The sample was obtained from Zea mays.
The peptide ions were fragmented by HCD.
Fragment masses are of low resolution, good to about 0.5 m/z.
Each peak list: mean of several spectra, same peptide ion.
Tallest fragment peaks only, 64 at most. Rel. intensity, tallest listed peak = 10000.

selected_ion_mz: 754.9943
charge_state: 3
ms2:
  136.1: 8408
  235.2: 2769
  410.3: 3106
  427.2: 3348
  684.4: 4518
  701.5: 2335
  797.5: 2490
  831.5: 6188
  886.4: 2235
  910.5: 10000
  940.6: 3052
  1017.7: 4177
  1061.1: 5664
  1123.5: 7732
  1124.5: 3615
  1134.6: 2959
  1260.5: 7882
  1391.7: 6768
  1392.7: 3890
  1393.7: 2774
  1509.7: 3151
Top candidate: AASSEPETVMHYEFMQDYK (probable)
Bond coverage: 7 of 18 | Stretches of unproven order: S4-V9, Y12-E13, M15-K19
Fragment assignments:
136.1 → Y immonium
1260.5 → y9
1123.5 → y8
1391.7 → y10
831.5 → y6
1061.1 → y17²⁺
684.4 → y5
1017.7 → y16²⁺
1392.7 → y10 M+1
1124.5 → y8 M+1